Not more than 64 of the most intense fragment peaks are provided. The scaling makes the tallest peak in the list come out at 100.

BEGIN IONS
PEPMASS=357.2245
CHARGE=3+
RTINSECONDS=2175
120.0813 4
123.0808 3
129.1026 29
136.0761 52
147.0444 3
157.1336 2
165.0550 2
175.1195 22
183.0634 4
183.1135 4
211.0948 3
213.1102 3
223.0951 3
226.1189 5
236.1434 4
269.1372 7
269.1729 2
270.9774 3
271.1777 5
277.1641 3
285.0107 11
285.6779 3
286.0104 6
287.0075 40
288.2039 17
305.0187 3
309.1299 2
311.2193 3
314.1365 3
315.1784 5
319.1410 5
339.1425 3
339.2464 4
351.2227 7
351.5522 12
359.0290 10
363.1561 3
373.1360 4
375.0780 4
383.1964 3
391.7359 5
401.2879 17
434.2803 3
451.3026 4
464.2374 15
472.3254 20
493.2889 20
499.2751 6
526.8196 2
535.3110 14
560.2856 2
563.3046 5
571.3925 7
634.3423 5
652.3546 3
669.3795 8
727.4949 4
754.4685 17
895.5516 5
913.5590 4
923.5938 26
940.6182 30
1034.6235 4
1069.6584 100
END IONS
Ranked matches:
1) EGRRVAILR [high, 99%]
Molecular formula: C45H84N18O12 | Calculated monoisotopic mass: 1068.6516 Da | Error: +0.1 ppm | Matched intensity: 47% | Bonds covered: 7 of 8 | Protein's organism: Homo sapiens
Annotated peaks:
* 175.1195 = y1
* 271.1777 = y2-NH3
* 288.2039 = y2
* 315.1784 = a3
* 351.2227 = prec-H2O 3+
* 351.5522 = prec-NH3 3+
* 391.7359 = b7 2+
* 401.2879 = y3
* 472.3254 = y4
* 499.2751 = b4
* 571.3925 = y5
* 652.3546 = b6-NH3
* 669.3795 = b6
* 727.4949 = y6
* 895.5516 = b8
* 923.5938 = y8-NH3
* 940.6182 = y8
* 1069.6584 = prec

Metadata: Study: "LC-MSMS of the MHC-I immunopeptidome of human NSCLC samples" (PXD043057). Source species: Homo sapiens. Data were acquired on peptides that had not been treated with a protease. Source instrument: orbitrap.